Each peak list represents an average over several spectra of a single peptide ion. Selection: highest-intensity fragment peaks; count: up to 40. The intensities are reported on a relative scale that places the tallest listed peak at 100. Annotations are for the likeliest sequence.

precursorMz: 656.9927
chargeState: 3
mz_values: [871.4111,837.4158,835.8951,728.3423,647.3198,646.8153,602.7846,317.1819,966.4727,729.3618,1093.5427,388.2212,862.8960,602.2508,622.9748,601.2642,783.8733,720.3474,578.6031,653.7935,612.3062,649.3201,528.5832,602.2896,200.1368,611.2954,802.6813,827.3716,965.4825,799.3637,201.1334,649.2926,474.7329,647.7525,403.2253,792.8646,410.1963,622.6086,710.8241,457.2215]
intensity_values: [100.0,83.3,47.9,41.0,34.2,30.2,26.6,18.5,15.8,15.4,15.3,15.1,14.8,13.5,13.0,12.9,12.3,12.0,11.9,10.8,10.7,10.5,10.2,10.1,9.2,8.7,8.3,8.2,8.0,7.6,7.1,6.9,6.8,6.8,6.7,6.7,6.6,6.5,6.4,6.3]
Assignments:
mz,ion
200.1368,a2
317.1819,y3
388.2212,y4
410.1963,y8-H2O++
474.7329,y9-NH3++
602.2896,y11-H2O++
602.7846,y11-NH3++
611.2954,y11++
646.8153,y12++
647.3198,y12++ iso1
728.3423,y13++
783.8733,y14-NH3++
827.3716,y15-NH3++
835.8951,y15++
837.4158,y8
862.8960,y16-NH3++
871.4111,y16++
965.4825,y9
1093.5427,y10
Likeliest peptide: NIASQYAQQQPNTHAAAR
Probability correct: 99%
Modifications: none | Monoisotopic mass: 1967.9562 Da

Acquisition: Organism(s): Zea mays. Fragment ions were generated by CID.